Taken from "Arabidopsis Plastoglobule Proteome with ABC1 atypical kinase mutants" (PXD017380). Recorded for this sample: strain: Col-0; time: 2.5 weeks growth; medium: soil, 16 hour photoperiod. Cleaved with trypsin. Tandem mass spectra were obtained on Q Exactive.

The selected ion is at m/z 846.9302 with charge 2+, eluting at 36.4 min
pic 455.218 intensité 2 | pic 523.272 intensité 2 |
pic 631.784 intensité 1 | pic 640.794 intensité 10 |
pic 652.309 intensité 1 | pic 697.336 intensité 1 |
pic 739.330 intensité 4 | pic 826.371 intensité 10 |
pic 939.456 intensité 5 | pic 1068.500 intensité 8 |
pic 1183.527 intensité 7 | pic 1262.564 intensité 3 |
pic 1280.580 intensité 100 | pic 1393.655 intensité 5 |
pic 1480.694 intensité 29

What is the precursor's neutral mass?
1691.846 Da. Working: subtract the proton mass 1.00728 from the m/z, then multiply by 2.

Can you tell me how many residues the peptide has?
It has 15 residues.

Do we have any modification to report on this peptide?
No, there is none to report.

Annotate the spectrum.
y5 652.309, y7 826.371, y8 939.456, y9 1068.500, y10 1183.527, y11 1280.580, y11²⁺ 640.794, y12 1393.655, y12²⁺ 697.336, y13 1480.694, y11-H2O 1262.564, y11-H2O²⁺ 631.784, int. LPDE 455.218

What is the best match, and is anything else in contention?
* IVSLPDELSSEYGQR - 99%